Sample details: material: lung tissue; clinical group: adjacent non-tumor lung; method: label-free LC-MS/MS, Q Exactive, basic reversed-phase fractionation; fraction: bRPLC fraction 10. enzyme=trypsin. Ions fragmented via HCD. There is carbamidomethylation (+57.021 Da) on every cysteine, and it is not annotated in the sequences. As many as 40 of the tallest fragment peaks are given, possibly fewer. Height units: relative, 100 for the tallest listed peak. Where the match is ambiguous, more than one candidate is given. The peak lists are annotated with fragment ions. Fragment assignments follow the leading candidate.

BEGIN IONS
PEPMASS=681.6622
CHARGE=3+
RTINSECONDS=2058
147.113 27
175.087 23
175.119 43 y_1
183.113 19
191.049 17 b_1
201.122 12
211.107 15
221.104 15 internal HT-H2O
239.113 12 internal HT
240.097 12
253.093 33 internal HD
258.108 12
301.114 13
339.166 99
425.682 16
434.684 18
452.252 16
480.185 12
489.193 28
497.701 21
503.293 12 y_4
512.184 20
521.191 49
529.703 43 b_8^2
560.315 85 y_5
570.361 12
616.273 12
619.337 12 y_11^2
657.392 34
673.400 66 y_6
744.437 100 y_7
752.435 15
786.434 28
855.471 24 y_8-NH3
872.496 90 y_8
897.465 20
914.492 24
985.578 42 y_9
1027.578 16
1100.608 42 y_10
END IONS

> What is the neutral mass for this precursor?
2041.965 Da, obtained as 3 × (m/z − 1.00728).

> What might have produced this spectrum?
1) [+43.0058]-M[+15.9949]HTTFEHDIQALGTQVR [almost certain, 99%]

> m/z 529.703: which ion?
Identity of m/z 529.703: b_8^2 - the first 8 residues (MHTTFEHD), charge 2+.

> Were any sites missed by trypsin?
No, none.